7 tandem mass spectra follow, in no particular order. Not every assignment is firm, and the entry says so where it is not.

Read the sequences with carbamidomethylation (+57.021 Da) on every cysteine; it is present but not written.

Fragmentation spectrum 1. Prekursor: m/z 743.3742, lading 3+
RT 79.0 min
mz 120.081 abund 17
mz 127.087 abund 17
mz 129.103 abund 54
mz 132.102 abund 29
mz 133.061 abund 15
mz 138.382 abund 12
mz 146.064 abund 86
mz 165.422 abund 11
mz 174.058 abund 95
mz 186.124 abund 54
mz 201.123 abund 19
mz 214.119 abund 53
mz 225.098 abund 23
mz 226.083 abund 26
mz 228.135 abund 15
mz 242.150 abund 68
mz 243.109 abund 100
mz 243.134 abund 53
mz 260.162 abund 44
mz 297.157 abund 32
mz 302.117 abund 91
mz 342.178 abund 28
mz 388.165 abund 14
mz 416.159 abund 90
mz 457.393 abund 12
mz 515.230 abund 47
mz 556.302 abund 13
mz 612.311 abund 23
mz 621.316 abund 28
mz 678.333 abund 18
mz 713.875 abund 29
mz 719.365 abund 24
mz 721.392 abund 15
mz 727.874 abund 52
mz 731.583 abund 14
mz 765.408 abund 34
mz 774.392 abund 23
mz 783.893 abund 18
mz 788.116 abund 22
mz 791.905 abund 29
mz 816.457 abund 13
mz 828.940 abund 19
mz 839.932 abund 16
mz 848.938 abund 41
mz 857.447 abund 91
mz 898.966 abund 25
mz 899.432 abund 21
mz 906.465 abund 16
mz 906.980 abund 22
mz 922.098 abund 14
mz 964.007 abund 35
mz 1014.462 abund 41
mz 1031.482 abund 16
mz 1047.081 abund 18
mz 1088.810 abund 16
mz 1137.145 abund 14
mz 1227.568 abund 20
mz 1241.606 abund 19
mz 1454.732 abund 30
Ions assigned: 132.102 -> y1 +L; 260.162 -> y2 +Q; 721.392 -> y12++; 828.940 -> y14++ +QS; 857.447 -> y15++ +G; 906.980 -> y16++ +V; 964.007 -> y17++ +N; 174.058 -> b1 +[+42.0106]-M; 302.117 -> b2 +Q; 416.159 -> b3 +N; 515.230 -> b4 +V; 242.150 -> y2-H2O; 243.134 -> y2-NH3; 848.938 -> y15-NH3++; 146.064 -> a1; 388.165 -> a3; 342.178 -> int(QNV)
Top candidate: [+42.0106]-MQNVGQSENRNIDKVNVQL
Est. probability: 90%
Modifications: acetylation on the N-terminus
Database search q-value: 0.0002
Precursor neutral mass: 2227.101 Da

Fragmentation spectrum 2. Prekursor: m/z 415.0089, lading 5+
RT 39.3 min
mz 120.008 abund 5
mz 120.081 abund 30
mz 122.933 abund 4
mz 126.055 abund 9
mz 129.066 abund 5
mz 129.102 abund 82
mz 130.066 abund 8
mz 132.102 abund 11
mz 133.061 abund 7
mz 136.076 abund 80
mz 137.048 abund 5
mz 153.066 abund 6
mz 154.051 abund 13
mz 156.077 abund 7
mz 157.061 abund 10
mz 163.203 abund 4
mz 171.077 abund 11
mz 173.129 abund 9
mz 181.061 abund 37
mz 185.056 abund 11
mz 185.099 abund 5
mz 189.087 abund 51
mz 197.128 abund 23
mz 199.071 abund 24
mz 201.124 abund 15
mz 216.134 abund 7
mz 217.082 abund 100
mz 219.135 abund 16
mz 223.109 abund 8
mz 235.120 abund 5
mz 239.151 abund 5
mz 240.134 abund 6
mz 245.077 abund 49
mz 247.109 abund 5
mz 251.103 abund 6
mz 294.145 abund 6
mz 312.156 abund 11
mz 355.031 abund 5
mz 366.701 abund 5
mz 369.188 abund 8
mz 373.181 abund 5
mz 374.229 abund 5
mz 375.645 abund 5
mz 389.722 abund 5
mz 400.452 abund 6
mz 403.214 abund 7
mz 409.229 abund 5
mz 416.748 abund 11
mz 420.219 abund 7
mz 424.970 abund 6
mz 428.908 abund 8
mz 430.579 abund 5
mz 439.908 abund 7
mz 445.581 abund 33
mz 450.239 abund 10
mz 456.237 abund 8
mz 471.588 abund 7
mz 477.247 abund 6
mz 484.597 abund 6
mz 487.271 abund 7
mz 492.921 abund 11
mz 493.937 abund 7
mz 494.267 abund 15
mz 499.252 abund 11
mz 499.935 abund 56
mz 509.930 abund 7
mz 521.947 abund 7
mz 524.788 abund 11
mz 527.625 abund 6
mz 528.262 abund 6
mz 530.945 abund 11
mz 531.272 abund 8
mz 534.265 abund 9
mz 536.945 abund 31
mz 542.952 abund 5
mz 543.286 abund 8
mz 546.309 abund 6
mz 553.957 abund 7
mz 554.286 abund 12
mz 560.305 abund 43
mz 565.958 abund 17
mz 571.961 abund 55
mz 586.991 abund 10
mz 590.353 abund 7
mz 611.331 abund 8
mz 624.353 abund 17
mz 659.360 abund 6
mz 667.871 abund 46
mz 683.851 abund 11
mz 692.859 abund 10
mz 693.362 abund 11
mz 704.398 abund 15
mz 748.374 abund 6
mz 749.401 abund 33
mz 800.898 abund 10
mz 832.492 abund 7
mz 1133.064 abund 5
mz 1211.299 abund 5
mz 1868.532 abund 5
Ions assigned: 132.102 -> y1 +L; 219.135 -> y2 +S; 590.353 -> y5 +KKD; 704.398 -> y6 +N; 832.492 -> y7 +K; 416.748 -> y7++; 524.788 -> y9++ +SE; 560.305 -> y10++ +A; 624.353 -> y11++ +K; 667.871 -> y12++ +S; 445.581 -> y12+++; 749.401 -> y13++ +Y; 499.935 -> y13+++; 542.952 -> y14+++ +E; 571.961 -> y15+++ +S; 245.077 -> b2 +DE; 201.124 -> y2-H2O; 659.360 -> y12-NH3++; 217.082 -> a2; 216.134 -> int(SK); 223.109 -> int(YS-CO); 251.103 -> int(YS); 450.239 -> int(YSKA); 136.076 -> Y immonium; 543.286 -> y14+++ isotope
Top candidate: DEISEYSKASEKNKKDSL
Est. probability: 99%
Modifications: none
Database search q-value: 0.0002
Precursor neutral mass: 2070.008 Da

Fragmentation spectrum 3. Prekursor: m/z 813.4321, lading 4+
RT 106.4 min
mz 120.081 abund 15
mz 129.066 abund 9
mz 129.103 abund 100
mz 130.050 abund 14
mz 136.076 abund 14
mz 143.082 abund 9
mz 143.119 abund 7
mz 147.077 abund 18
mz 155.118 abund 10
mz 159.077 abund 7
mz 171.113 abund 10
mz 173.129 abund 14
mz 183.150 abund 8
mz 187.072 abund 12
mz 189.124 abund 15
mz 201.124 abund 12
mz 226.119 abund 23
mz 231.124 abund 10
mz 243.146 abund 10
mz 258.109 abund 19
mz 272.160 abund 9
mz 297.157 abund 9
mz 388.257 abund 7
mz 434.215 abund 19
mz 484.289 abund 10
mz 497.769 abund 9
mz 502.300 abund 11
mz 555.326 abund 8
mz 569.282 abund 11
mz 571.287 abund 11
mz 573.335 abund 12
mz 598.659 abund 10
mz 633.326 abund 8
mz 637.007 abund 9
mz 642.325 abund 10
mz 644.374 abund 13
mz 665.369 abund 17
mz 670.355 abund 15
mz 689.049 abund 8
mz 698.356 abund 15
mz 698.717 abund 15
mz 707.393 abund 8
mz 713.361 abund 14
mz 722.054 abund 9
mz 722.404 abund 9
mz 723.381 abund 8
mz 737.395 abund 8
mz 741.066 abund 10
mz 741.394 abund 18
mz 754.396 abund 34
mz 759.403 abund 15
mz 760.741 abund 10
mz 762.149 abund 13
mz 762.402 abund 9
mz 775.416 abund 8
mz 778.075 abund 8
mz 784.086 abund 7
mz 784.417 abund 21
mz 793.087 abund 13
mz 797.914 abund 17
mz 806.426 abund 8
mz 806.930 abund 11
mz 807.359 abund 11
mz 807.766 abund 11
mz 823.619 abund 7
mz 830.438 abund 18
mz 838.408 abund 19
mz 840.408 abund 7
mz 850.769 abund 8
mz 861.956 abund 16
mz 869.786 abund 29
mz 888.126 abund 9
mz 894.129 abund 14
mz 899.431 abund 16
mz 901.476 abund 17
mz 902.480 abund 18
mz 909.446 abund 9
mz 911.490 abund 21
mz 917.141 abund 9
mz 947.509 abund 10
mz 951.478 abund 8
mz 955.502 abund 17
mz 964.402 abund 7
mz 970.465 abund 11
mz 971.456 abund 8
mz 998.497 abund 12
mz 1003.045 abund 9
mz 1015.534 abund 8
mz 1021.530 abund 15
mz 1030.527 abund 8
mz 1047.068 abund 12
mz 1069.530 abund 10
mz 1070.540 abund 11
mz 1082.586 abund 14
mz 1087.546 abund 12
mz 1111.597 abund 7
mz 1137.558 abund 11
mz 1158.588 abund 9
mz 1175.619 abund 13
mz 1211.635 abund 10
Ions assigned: 189.124 -> y2 +VA; 388.257 -> y4 +KA; 502.300 -> y5 +N; 573.335 -> y6 +A; 644.374 -> y7 +A; 759.403 -> y8 +D; 830.438 -> y9 +A; 901.476 -> y10 +A; 1030.527 -> y11 +E; 1087.546 -> y12 +G; 1158.588 -> y13 +A; 187.072 -> b2 +DA; 723.381 -> b7; 838.408 -> b8 +D; 909.446 -> b9 +A; 1137.558 -> b11 +LD; 569.282 -> b11++; 633.326 -> b12++ +K; 754.396 -> b14++ +EL; 797.914 -> b15++ +S; 861.956 -> b16++ +K; 911.490 -> b17++ +V; 637.007 -> b18+++ +S; 1047.068 -> b20++ +LA; 1082.586 -> b21++ +A; 722.054 -> b21+++; 741.066 -> b22+++ +G; 1175.619 -> b23++ +E; 784.086 -> b23+++; 807.766 -> b24+++ +A; 869.786 -> b26+++ +AD; 917.141 -> b28+++ +AA; 1021.530 -> b31+++ +NKA; 171.113 -> y2-H2O; 741.394 -> y8-H2O; 1069.530 -> y12-H2O; 297.157 -> b3-H2O; 434.215 -> b4-H2O; 902.480 -> b17-H2O++; 1003.045 -> b19-NH3++; 159.077 -> a2; 129.066 -> int(AG); 143.082 -> int(AA); 173.129 -> int(LS-CO); 201.124 -> int(LS); 243.146 -> int(NK); 258.109 -> int(AGE); 272.160 -> int(SAI); 1070.540 -> y12-H2O isotope
Top candidate: DAKHSAIDALDKELSKVSLAAGEAADAANKAVA
Est. probability: 99%
Modifications: none
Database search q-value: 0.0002
Precursor neutral mass: 3249.699 Da

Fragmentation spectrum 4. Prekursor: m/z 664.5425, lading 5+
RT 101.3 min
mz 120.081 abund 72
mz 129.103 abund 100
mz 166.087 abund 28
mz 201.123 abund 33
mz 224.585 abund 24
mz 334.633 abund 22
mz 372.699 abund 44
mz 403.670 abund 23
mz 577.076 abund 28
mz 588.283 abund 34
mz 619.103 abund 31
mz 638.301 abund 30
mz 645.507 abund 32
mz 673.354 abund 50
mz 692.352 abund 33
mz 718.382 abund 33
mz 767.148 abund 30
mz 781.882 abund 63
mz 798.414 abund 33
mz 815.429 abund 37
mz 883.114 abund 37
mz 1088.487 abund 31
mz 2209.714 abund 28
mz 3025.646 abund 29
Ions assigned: 166.087 -> y1 +F; 781.882 -> y15++; 673.354 -> b6; 372.699 -> b7++ +A; 815.429 -> b8 +A; 120.081 -> F immonium
Top candidate: DTTKNIAAAAVEKGTTAIGSARDTVANTVHSTF
Est. probability: 60%
Precursor neutral mass: 3317.676 Da

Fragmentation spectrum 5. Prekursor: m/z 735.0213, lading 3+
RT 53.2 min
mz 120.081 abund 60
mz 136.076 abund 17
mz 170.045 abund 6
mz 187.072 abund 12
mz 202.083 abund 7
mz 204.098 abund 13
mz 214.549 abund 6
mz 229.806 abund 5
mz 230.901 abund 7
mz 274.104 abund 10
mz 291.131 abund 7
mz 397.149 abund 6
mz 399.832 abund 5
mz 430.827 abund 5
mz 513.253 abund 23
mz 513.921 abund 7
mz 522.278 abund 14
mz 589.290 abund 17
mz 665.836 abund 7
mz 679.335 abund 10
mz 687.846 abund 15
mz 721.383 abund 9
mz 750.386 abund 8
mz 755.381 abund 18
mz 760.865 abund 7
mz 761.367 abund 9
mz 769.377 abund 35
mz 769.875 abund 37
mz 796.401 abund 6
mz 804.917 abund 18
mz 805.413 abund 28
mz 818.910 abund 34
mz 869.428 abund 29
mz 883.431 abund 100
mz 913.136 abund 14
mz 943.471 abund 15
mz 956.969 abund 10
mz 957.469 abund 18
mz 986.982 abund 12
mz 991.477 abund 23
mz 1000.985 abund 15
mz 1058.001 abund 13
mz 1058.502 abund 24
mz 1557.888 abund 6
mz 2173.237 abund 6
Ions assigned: 204.098 -> y2 +NA; 291.131 -> y3 +S; 522.278 -> b4; 687.846 -> b12++; 769.377 -> b13++ +Y; 818.910 -> b14++ +V; 883.431 -> b15++ +E; 956.969 -> b16++ +F; 187.072 -> y2-NH3; 274.104 -> y3-NH3; 957.469 -> y17-H2O++; 679.335 -> b12-NH3++; 760.865 -> b13-NH3++; 991.477 -> b17-H2O++; 202.083 -> int(SN); 120.081 -> F immonium; 136.076 -> Y immonium; 761.367 -> b13-NH3++ isotope; 769.875 -> b13++ isotope
Top candidate: DRLHPHNGRGYAYVEFSNA
Est. probability: 90%
Modifications: none
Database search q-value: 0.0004
Precursor neutral mass: 2202.042 Da

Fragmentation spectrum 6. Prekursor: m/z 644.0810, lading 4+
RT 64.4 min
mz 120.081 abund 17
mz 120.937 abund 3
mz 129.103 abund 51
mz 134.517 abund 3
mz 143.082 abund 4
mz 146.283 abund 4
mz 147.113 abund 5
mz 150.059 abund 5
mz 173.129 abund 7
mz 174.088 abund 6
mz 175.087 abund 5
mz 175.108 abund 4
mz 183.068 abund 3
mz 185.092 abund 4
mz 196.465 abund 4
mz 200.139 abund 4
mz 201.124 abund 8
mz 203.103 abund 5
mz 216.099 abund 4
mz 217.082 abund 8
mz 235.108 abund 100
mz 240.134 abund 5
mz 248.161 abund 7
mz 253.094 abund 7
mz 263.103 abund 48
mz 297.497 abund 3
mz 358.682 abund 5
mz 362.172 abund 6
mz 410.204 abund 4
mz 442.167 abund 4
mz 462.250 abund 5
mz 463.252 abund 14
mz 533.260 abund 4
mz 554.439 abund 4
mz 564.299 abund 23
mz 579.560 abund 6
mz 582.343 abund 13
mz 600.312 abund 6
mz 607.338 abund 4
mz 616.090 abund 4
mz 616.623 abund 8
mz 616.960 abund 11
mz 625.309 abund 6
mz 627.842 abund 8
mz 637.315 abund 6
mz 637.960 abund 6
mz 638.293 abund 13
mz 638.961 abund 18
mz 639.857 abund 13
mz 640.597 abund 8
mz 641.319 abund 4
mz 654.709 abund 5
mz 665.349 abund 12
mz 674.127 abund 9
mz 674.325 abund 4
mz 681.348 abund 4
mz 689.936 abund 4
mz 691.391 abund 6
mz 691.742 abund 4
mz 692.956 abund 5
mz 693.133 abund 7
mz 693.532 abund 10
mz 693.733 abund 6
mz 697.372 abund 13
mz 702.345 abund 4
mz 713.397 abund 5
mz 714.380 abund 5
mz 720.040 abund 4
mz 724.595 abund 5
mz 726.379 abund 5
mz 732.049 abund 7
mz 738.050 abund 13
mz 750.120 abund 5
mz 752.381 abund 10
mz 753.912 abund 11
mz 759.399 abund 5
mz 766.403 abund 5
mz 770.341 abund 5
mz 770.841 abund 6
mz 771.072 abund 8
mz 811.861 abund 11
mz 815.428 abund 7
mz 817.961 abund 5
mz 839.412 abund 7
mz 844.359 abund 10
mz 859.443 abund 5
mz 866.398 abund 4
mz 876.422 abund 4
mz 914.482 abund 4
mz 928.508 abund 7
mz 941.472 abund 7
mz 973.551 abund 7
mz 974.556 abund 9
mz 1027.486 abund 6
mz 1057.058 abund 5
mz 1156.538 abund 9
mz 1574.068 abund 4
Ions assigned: 147.113 -> y1 +K; 248.161 -> y2 +T; 463.252 -> y4 +SQ; 564.299 -> y5 +T; 665.349 -> y6 +T; 752.381 -> y7 +S; 839.412 -> y8 +S; 1027.486 -> y10 +ST; 1156.538 -> y11 +E; 738.050 -> y20+++; 771.072 -> y21+++ +V; 263.103 -> b2 +DF; 362.172 -> b3 +V; 129.103 -> y1-H2O; 859.443 -> b15-NH3++; 235.108 -> a2; 120.081 -> F immonium
Top candidate: DFVTTEKQNLIKESTSSTTSQTK
Est. probability: 99%
Modifications: none
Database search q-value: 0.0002
Precursor neutral mass: 2572.295 Da

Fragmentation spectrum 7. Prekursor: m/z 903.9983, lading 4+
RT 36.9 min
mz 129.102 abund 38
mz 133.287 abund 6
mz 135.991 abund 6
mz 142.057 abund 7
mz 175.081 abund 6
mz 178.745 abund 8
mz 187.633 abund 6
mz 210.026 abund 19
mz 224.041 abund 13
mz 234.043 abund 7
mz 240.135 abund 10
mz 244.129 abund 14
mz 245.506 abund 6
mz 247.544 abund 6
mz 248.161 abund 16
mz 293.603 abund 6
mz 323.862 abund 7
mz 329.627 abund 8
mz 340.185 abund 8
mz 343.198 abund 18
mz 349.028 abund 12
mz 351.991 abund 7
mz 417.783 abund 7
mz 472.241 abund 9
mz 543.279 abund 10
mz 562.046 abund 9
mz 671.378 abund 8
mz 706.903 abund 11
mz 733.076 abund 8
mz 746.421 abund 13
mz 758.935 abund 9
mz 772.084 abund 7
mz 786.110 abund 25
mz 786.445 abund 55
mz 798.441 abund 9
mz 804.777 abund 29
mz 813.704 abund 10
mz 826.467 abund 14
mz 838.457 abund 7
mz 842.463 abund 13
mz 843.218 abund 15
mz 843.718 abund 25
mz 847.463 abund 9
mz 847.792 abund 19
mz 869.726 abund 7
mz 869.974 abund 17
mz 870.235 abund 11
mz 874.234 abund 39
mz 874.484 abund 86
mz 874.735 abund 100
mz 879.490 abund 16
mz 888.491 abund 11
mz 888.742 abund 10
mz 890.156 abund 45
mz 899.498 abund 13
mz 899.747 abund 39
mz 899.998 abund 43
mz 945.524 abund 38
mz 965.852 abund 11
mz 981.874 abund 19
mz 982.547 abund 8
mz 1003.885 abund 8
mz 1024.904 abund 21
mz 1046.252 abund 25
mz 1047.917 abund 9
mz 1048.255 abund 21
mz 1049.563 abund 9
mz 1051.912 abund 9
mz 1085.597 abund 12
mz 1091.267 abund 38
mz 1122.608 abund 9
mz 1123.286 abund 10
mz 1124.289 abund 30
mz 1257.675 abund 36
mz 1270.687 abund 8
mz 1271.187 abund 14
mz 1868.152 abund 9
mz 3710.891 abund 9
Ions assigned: 248.161 -> y2 +KT; 945.524 -> y8; 758.935 -> y13++; 786.110 -> y20+++; 1047.917 -> y27+++; 843.218 -> y29++++ +VE; 244.129 -> b2 +DK; 343.198 -> b3 +V; 472.241 -> b4 +E; 543.279 -> b5 +A; 671.378 -> b6 +K; 1257.675 -> b11; 869.974 -> b15++; 1270.687 -> b22++; 847.463 -> b22+++; 890.156 -> b23+++ +K; 1122.608 -> b29+++; 706.903 -> y12-NH3++; 899.498 -> parent-H2O++++; 899.747 -> parent-NH3++++; 340.185 -> int(PEI); 786.445 -> y20+++ isotope; 847.792 -> b22+++ isotope; 899.998 -> parent-NH3++++ isotope; 1048.255 -> y27+++ isotope; 1271.187 -> b22++ isotope
Top candidate: DKVEAKTEKVEPRVEKTESKVEKPEIKTEKT
Est. probability: 90%
Modifications: none
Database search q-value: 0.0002
Precursor neutral mass: 3611.964 Da

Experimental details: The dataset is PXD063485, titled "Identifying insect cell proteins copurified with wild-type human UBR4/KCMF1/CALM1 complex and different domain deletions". The origin of the sample is Trichoplusia ni. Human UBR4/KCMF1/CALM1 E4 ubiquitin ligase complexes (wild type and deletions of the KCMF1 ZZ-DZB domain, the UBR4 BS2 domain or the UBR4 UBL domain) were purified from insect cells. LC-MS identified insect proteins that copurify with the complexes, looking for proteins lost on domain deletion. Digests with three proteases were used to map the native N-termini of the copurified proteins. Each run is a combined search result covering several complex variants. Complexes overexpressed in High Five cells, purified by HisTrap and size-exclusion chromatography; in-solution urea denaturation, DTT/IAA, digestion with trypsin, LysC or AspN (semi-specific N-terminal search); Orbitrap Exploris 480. Experimental condition: strain: High Five cells; material: purified recombinant human UBR4/KCMF1/CALM1 complex with copurified insect proteins; extract: HisTrap affinity and size-exclusion purification. The protein sample was treated with Asp-N for digestion. Tandem mass spectra were obtained on Orbitrap Exploris 480 by means of HCD fragmentation.